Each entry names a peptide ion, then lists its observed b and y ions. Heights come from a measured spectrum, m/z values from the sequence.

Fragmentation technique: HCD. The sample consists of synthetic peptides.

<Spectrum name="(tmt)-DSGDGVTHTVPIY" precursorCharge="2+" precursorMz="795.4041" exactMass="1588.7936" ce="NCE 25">
<masses>295.165 345.197 392.218 491.286 499.741 550.265 599.799 604.278 648.325 661.299 704.867 729.393 760.367 830.441 861.415 998.474 1099.522 1198.590</masses>
<heights>0.05 0.03 0.87 0.08 0.26 1.00 0.87 0.14 0.15 0.03 0.33 0.03 0.12 0.01 0.14 0.08 0.14 0.41</heights>
<ann>"y2" "b1" "y3" "y4" "b8²⁺" "b9²⁺" "b10²⁺" "b4" "b11²⁺" "b5" "b12²⁺" "y6" "b6" "y7" "b7" "b8" "b9" "b10"</ann>
</Spectrum>

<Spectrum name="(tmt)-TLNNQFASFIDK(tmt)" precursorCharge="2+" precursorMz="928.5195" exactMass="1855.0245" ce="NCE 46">
<masses>331.218 376.276 444.302 491.303 558.345 604.387 672.388 751.455 800.446 838.487 909.524 947.515 1018.552 1056.593 1105.584</masses>
<heights>1.00 0.80 0.38 0.21 0.42 0.10 0.37 0.05 0.27 0.06 0.04 0.10 0.05 0.02 0.02</heights>
<ann>"b1" "y1" "b2" "y2" "b3" "y3" "b4" "y4" "b5" "y5" "y6" "b6" "b7" "y7" "b8"</ann>
</Spectrum>

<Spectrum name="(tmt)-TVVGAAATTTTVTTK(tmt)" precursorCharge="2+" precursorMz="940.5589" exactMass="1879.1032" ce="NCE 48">
<masses>331.218 376.276 430.286 477.323 529.355 578.371 586.376 657.413 677.440 728.450 778.487 799.488 879.535 900.535</masses>
<heights>1.00 0.20 0.60 0.14 0.25 0.13 0.34 0.30 0.04 0.18 0.02 0.09 0.01 0.03</heights>
<ann>"b1" "y1" "b2" "y2" "b3" "y3" "b4" "b5" "y4" "b6" "y5" "b7" "y6" "b8"</ann>
</Spectrum>

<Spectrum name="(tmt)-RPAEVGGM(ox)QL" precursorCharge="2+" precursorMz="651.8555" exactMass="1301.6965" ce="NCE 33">
<masses>132.102 260.160 386.271 391.740 407.196 420.250 448.761 464.217 521.239 522.279 586.308 683.404 782.472 839.494 896.515 917.440 1043.551</masses>
<heights>0.05 0.28 0.52 0.10 0.07 0.06 0.17 0.02 0.05 0.53 1.00 0.25 0.15 0.09 0.16 0.09 0.14</heights>
<ann>"y1" "y2" "b1" "b5²⁺" "y3" "b6²⁺" "b7²⁺" "y4" "y5" "b8²⁺" "b9²⁺" "b4" "b5" "b6" "b7" "y9" "b8"</ann>
</Spectrum>

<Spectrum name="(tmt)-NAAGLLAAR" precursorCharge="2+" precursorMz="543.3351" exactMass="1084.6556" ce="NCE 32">
<masses>175.119 246.156 317.193 344.213 415.250 430.277 486.287 600.383 656.393 671.420 742.457 769.477 840.514 911.551</masses>
<heights>0.57 0.05 0.06 0.27 0.21 0.04 0.16 0.17 1.00 0.29 0.40 0.66 0.59 0.34</heights>
<ann>"y1" "y2" "y3" "b1" "b2" "y4" "b3" "y6" "b5" "y7" "y8" "b6" "b7" "b8"</ann>
</Spectrum>

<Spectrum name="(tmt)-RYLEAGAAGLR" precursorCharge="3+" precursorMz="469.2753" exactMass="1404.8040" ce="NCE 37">
<masses>175.119 193.639 208.634 275.171 288.203 331.713 345.224 386.271 396.234 416.262 431.753 460.264 487.299 495.782 531.301 544.320 549.335 559.811 615.357 616.353 662.419 744.400 791.461 857.484 862.498 919.520 990.557 1020.547 1118.616</masses>
<heights>0.81 0.23 0.04 0.07 0.05 0.05 0.26 0.09 0.41 0.52 0.10 0.44 0.29 0.76 0.64 1.00 0.03 0.88 0.97 0.34 0.05 0.49 0.14 0.16 0.03 0.17 0.15 0.22 0.24</heights>
<ann>"y1" "b1²⁺" "y4²⁺" "b2²⁺" "y2" "b3²⁺" "y3" "b1" "b4²⁺" "y4" "b5²⁺" "b6²⁺" "y5" "b7²⁺" "b8²⁺" "y6" "b2" "b9²⁺" "y7" "b10²⁺" "b3" "y8" "b4" "y9" "b5" "b6" "b7" "y10" "b9"</ann>
</Spectrum>

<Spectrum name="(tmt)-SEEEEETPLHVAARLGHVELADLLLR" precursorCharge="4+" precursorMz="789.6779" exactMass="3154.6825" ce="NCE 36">
<masses>175.119 288.203 317.202 401.287 446.245 514.371 575.287 589.848 618.359 628.371 629.398 666.065 698.416 700.435 704.330 705.694 705.833 732.099 738.717 752.952 755.367 775.113 781.731 788.470 813.519 819.425 823.989 826.404 833.373 843.104 873.523 881.447 919.142 942.052 942.562 962.415 989.508 994.531 998.594 1041.630 1047.121 1058.037 1063.463 1097.645 1162.166 1178.689 1226.687 1235.711 1273.600 1348.795</masses>
<heights>0.24 0.02 0.02 0.02 0.07 0.42 0.16 0.03 0.01 0.37 0.12 0.02 0.17 0.10 0.33 0.09 0.18 0.09 0.05 0.03 0.07 0.02 0.10 0.10 0.14 0.04 0.71 0.02 0.45 0.01 0.83 0.20 0.02 0.66 1.00 0.60 0.04 0.02 0.18 0.11 0.56 0.03 0.55 0.06 0.03 0.03 0.02 0.04 0.29 0.03</heights>
<ann>"y1" "y2" "b1" "y3" "b2" "y4" "b3" "y10²⁺" "y11²⁺" "y17³⁺" "y5" "y18³⁺" "y19³⁺" "y6" "b4" "b17³⁺" "b10²⁺" "y20³⁺" "b18³⁺" "y13²⁺" "b11²⁺" "y21³⁺" "b19³⁺" "y14²⁺" "y7" "b20³⁺" "y15²⁺" "b13²⁺" "b5" "b21³⁺" "y16²⁺" "b22³⁺" "b23³⁺" "y17²⁺" "y8" "b6" "b16²⁺" "b25³⁺" "y18²⁺" "y9" "y19²⁺" "b17²⁺" "b7" "y20²⁺" "y21²⁺" "y10" "y22²⁺" "y11" "b9" "y12"</ann>
</Spectrum>

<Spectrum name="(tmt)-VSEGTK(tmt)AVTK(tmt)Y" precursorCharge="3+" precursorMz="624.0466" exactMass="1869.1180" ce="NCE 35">
<masses>182.081 329.239 416.271 530.824 539.339 545.313 566.342 584.379 602.335 634.903 640.387 663.413 666.400 703.382 727.935 739.455 771.451 810.492</masses>
<heights>0.16 1.00 0.21 0.34 0.27 0.38 0.35 0.18 0.08 0.09 0.53 0.47 0.14 0.11 0.12 0.21 0.64 0.24</heights>
<ann>"y1" "b1" "b2" "b6²⁺" "y2" "b3" "b7²⁺" "y6²⁺" "b4" "y7²⁺" "y3" "y8²⁺" "b9²⁺" "b5" "y9²⁺" "y4" "y10²⁺" "y5"</ann>
</Spectrum>

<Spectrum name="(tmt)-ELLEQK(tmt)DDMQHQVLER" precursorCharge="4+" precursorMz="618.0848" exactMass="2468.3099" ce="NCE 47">
<masses>175.119 304.162 359.213 391.219 417.246 472.297 516.314 585.381 600.374 644.373 657.887 714.424 715.401 780.921 781.432 842.482 844.950 909.490 1040.531 1155.557</masses>
<heights>0.95 0.15 0.90 0.06 0.30 1.00 0.53 0.54 0.07 0.47 0.22 0.34 0.96 0.08 0.28 0.09 0.07 0.04 0.03 0.02</heights>
<ann>"y1" "y2" "b1" "y6²⁺" "y3" "b2" "y4" "b3" "b6²⁺" "y5" "b7²⁺" "b4" "b8²⁺" "b9²⁺" "y6" "b5" "b10²⁺" "y7" "y8" "y9"</ann>
</Spectrum>

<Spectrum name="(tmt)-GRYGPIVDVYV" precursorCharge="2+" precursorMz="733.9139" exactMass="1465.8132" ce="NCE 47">
<masses>118.086 281.150 287.192 380.218 380.719 437.261 443.293 486.795 544.309 606.356 663.378 760.430 873.514 972.583 1087.610</masses>
<heights>0.04 0.13 0.05 0.06 0.30 0.24 0.11 0.13 1.00 0.03 0.04 0.06 0.12 0.04 0.32</heights>
<ann>"y1" "y2" "b1" "y3" "b5²⁺" "b6²⁺" "b2" "b7²⁺" "b8²⁺" "b3" "b4" "b5" "b6" "b7" "b8"</ann>
</Spectrum>